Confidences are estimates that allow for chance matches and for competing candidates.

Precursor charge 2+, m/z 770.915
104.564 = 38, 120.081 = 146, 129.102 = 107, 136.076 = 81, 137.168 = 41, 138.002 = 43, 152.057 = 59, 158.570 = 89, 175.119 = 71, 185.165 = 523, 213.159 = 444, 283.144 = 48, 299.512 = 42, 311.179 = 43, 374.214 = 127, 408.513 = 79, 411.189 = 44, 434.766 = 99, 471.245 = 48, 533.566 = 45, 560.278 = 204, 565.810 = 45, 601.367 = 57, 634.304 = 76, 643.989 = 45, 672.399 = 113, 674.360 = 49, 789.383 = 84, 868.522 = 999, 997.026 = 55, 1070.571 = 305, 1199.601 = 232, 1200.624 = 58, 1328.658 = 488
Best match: LVEESDPVAELALR (prob. 0.90)
Modifications: none | Matched intensity: 63% | Bonds covered: 6 of 13 | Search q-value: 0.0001 | Precursor neutral mass: 1539.815 Da | Residues whose order the peaks leave open: L1-V2, S5-D6, P7-V8, E10-L13
Annotated peaks:
  868.522 y8
  185.165 a2
  1328.658 y12
  213.159 b2
  1070.571 y10
  672.399 y6
  434.766 y8(2+)
  175.119 y1
  601.367 y5
  471.245 b4

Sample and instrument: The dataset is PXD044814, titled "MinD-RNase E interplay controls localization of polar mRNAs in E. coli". Sample organism: Escherichia coli. Minicells purified and lysed; anti-GFP pull-down of MS2-GFP-bound mRNA-protein complexes; on-bead trypsin digestion, C18 stage tips; nano-UPLC (Easy-nLC1000) 240-min gradient on Q Exactive Plus, HCD; MaxQuant/Perseus analysis. Sample conditions: strain: chi1488 (minicell-producing); material: minicells (cell poles); extract: anti-GFP pull-down of MS2-GFP-bound RNA, on-bead tryptic digest. The proteins had been digested by trypsin. Note that the instrument was Q Exactive Plus. Fragment m/z values are singly charged equivalents where a charge could be assigned, and as recorded otherwise.